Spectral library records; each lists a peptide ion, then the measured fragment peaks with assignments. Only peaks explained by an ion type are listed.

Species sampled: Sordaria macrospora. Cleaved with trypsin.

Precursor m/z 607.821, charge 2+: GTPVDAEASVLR
860.45: 100 <y8>
169.13: 50 <int(PV-CO)>
528.79: 32 <y10++>
745.42: 26 <y7>
959.52: 20 <y9>
197.13: 19 <int(PV)>
312.15: 18 <int(PVD)>
674.38: 17 <y6>
545.34: 17 <y5>
1056.56: 14 <y10>
474.30: 7 <y4>
238.12: 6 <b3-H2O>
159.08: 5 <b2>
383.19: 5 <int(PVDA)>
598.81: 5 <precursor-H2O++>
131.08: 5 <a2>
175.12: 5 <y1>
512.23: 3 <int(PVDAE)>
355.20: 2 <b4>
842.44: 1 <y8-H2O>
519.78: 1 <y10-H2O++>
288.20: 1 <y2>
256.13: 1 <b3>
523.25: 1 <b6-H2O>
ID confidence: near certain

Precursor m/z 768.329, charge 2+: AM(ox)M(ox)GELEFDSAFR
1170.55: 100 <y10>
984.47: 95 <y8>
871.40: 77 <y7>
742.35: 65 <y6>
1253.57: 49 <y11-CH4SO>
480.26: 45 <y4>
219.08: 41 <b2>
1317.57: 35 <y11>
595.28: 28 <y5>
334.10: 21 <int(M(ox)GE)>
1113.53: 20 <y9>
175.12: 15 <y1>
366.11: 13 <b3>
302.12: 13 <b3-CH4SO>
736.33: 13 <precursor-CH4SO++>
205.06: 11 <int(M(ox)G)>
155.08: 10 <b2-CH4SO>
488.18: 10 <b5-CH4SO>
552.18: 9 <b5>
1152.52: 6 <y10-H2O>
853.37: 6 <y7-H2O>
601.26: 5 <b6-CH4SO>
393.22: 5 <y3>
295.08: 5 <int(M(ox)M(ox))>
423.14: 4 <b4>
481.14: 4 <int(M(ox)M(ox)GE)>
ID confidence: near certain

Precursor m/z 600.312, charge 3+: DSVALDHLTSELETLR
948.50: 100 <y8>
1061.58: 57 <y9>
847.45: 47 <y7>
749.40: 38 <y13++>
631.38: 29 <y5>
284.12: 29 <b3-H2O>
518.30: 29 <y4>
175.07: 26 <a2>
203.07: 23 <b2>
389.25: 19 <y3>
366.18: 16 <int(LDH)>
437.21: 13 <int(ALDH)>
253.09: 13 <int(DH)>
760.42: 13 <y6>
798.93: 12 <y14++>
175.12: 10 <y1>
251.15: 9 <int(HL)>
713.88: 8 <y12++>
302.13: 8 <b3>
185.06: 7 <b2-H2O>
930.48: 7 <y8-H2O>
740.39: 6 <y13-H2O++>
657.34: 6 <y11++>
171.11: 5 <int(VA)>
1168.55: 4 <b11>
851.42: 4 <b8>
ID confidence: near certain

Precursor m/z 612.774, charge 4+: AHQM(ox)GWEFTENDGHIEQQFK
1445.66: 100 <y12>
1592.73: 77 <y13>
679.34: 72 <y5>
856.34: 70 <b7>
541.22: 65 <b5>
727.29: 62 <b6>
209.10: 44 <b2>
672.81: 42 <y11++>
294.18: 40 <y2>
608.29: 39 <y10++>
986.51: 39 <y8>
1574.72: 36 <y13-H2O>
337.16: 29 <b3>
1101.52: 27 <y9>
929.48: 25 <y7>
373.15: 22 <int(GWE)>
249.12: 21 <int(FT)>
1215.59: 21 <y10>
484.20: 20 <b4>
550.30: 20 <y4>
1344.61: 20 <y11>
221.13: 19 <int(FT-CO)>
ID confidence: near certain